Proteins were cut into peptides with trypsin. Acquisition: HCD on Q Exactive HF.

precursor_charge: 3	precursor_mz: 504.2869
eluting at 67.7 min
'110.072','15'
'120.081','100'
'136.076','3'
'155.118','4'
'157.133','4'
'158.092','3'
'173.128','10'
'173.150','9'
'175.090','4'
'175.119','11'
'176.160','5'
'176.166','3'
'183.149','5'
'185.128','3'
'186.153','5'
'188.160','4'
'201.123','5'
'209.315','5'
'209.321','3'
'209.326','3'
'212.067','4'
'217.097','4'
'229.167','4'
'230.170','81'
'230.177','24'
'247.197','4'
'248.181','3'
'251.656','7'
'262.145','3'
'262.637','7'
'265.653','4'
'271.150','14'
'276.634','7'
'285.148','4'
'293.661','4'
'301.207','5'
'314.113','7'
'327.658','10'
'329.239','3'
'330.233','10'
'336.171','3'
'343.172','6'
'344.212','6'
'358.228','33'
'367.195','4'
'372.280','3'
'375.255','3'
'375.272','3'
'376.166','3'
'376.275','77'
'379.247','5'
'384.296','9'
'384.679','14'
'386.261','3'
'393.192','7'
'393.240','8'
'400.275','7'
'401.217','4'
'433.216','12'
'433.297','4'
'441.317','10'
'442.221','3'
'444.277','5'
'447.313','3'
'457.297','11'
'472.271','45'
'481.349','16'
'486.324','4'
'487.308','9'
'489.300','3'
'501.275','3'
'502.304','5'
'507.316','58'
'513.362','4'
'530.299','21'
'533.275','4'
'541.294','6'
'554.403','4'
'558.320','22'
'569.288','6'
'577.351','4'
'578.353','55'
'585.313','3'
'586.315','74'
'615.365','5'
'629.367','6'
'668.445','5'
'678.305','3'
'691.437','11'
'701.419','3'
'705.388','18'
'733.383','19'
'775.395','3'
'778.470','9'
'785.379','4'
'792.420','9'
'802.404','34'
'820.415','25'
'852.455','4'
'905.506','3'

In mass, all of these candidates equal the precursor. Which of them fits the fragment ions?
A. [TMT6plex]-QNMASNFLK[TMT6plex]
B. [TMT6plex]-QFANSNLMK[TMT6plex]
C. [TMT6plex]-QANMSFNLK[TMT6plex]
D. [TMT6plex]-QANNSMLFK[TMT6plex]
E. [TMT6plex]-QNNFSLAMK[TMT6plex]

E fits best. Matching the b and y ions to the spectrum gives 3 for A, 3 for B, 2 for C, 2 for D and 10 for E.

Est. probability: 0.99
Peak annotations:
120.08	Imm-F
157.13	LA-CO internal
173.13	SL-CO internal
185.13	LA internal
201.12	SL internal
230.17	cleaved tag
330.23	a1
358.23	b1
376.28	y1
444.28	a2
472.27	b2
507.32	y2
558.32	a3
569.29	b3-NH3
578.35	y3
586.32	b3
691.44	y4
705.39	a4
733.38	b4
778.47	y5
792.42	a5
802.40	b5-H2O
820.42	b5